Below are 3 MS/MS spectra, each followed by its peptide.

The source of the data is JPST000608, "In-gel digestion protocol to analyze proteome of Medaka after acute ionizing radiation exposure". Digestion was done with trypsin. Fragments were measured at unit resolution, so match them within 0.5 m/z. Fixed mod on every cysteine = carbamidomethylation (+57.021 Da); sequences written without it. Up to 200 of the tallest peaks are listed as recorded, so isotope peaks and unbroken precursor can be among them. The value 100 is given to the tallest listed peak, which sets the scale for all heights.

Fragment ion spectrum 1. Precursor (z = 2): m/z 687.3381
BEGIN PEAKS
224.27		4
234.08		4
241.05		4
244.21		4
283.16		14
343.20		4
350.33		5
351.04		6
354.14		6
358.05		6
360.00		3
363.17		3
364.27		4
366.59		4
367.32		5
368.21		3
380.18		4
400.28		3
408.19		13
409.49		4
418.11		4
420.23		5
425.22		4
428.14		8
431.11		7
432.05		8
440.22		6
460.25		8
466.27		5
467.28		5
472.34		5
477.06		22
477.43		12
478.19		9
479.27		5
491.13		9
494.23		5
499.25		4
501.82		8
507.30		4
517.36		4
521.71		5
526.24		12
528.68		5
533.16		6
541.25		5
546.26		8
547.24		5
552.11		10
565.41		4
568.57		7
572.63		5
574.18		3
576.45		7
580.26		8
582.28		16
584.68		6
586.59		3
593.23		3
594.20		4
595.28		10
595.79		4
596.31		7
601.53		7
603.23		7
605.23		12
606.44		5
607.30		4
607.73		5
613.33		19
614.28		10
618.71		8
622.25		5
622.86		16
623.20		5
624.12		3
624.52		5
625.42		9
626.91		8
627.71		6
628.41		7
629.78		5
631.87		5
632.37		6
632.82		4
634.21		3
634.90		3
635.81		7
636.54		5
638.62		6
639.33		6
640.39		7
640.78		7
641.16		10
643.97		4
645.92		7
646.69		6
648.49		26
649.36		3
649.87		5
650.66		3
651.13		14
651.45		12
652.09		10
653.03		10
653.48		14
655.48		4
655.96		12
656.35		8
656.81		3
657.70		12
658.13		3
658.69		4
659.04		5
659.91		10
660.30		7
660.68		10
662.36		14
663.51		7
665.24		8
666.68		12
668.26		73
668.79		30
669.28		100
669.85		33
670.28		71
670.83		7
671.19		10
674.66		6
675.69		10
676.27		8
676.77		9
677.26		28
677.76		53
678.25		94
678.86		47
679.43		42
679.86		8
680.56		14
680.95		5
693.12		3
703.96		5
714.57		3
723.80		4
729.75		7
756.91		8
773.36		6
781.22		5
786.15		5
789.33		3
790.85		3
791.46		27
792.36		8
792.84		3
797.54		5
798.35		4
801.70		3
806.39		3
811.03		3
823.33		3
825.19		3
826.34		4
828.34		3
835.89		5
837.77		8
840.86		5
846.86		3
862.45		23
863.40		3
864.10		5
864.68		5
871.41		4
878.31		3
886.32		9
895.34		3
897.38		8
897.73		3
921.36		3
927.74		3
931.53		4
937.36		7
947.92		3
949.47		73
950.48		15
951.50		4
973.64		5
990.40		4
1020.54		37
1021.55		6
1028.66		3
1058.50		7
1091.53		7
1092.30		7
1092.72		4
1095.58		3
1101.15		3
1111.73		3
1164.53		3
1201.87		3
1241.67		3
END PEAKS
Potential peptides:
#1 PGQAASATNVGASSR	0.90
Modifications: none; Share of listed intensity explained: 19%; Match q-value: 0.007
Ions assigned:
- b3, 283.16
- b4, 354.14
- b5-NH3, 408.19
- y4, 420.23
- b5, 425.22
- b6-H2O, 494.23
- y12++, 546.26
- a8, 656.35
- precursor-H2O++, 678.25
- y8-H2O, 773.36
- y8, 791.46
- y8 M+1, 792.36
- y9, 862.45
- y9 M+1, 863.40
- b10, 897.38
- y10, 949.47
- y10 M+1, 950.48
- y11, 1020.54
- y11 M+1, 1021.55
- y12, 1091.53

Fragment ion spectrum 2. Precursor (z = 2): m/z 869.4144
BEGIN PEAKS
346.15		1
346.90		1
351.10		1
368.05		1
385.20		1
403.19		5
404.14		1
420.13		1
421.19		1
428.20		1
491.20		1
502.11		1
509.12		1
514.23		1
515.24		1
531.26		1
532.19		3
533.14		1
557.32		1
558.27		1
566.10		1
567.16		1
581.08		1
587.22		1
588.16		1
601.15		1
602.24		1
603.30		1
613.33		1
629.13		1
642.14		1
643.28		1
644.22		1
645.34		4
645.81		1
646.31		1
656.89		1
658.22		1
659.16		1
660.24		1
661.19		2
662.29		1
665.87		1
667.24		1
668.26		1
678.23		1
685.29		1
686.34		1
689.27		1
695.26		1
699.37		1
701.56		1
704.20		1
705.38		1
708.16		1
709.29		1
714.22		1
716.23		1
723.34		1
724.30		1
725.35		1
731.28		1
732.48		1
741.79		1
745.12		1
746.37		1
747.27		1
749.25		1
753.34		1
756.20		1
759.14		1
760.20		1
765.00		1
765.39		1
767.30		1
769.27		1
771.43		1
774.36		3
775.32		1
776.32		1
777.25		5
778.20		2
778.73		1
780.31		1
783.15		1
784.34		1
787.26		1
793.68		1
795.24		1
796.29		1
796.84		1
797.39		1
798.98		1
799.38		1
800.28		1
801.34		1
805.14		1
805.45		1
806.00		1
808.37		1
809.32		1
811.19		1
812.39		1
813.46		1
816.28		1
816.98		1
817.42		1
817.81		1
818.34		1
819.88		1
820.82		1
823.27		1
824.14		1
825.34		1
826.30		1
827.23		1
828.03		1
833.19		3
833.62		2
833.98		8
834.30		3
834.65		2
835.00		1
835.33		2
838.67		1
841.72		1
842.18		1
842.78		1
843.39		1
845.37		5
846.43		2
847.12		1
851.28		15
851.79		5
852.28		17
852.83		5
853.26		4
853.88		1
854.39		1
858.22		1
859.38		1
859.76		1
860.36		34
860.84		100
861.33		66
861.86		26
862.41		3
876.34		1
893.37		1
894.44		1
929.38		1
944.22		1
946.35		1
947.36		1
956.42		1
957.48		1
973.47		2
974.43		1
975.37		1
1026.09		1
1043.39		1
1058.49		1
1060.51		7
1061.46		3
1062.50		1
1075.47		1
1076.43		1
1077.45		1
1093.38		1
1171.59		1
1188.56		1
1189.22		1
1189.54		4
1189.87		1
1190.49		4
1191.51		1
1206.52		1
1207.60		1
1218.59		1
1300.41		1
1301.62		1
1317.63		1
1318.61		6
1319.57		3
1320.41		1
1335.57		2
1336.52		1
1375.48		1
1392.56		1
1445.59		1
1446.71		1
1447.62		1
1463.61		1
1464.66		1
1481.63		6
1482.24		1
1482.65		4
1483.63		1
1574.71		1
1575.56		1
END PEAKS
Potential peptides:
#1 QKYEESQAELEGAQK	0.99
Modifications: none; Share of listed intensity explained: 43%; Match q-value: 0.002
Ions assigned:
- y6, 645.34
- b5-NH3, 661.19
- b5-NH3 M+1, 662.29
- y7, 774.36
- y7 M+1, 775.32
- y8, 845.37
- y8 M+1, 846.43
- precursor-H2O++, 860.84
- precursor-NH3++, 861.33
- y10, 1060.51
- y10 M+1, 1061.46
- y13, 1481.63

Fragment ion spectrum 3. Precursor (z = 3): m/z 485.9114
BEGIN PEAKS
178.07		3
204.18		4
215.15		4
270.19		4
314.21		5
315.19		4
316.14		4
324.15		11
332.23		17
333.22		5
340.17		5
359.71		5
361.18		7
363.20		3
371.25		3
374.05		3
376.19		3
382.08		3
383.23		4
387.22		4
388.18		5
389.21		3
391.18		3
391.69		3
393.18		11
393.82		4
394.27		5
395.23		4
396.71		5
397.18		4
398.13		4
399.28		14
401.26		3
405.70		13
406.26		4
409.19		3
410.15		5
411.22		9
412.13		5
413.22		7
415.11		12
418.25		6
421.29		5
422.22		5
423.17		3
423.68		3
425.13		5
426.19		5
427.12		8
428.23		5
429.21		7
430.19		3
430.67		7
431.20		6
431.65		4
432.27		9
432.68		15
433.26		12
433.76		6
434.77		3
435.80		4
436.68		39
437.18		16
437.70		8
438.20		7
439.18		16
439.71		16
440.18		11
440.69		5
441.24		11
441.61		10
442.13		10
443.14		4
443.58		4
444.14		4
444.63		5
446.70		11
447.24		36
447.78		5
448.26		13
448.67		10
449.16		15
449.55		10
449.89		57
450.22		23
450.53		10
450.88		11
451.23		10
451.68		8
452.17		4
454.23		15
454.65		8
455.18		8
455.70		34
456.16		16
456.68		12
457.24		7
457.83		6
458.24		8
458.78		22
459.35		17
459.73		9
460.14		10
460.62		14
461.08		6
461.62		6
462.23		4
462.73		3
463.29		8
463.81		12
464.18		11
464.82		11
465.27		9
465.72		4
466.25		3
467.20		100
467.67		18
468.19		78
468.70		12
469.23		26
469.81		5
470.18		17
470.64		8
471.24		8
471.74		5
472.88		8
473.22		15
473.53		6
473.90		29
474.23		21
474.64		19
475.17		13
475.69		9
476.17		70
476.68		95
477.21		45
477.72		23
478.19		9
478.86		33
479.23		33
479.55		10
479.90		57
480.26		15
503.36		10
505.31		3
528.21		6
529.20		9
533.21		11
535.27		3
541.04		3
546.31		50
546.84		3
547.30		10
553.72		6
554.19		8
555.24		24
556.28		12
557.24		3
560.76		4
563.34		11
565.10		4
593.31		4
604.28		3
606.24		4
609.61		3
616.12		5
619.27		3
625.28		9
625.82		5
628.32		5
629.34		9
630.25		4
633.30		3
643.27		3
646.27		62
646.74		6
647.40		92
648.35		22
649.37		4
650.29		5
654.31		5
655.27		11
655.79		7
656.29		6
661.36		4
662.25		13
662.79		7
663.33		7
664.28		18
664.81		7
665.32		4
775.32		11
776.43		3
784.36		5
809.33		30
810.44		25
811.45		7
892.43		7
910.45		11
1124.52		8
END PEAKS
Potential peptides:
#1 RLESCYTVDKGK	0.95
Modifications: only the fixed ones; Share of listed intensity explained: 19%; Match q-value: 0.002
Ions assigned:
- y2, 204.18
- b2, 270.19
- y3, 332.23
- a3, 371.25
- b3, 399.28
- y4, 447.24
- b7++, 455.70
- precursor-H2O+++, 479.90
- y5, 546.31
- b5, 646.27
- y6, 647.40
- y6 M+1, 648.35
- b11++, 655.27
- b6, 809.33
- b7, 910.45
- b9, 1124.52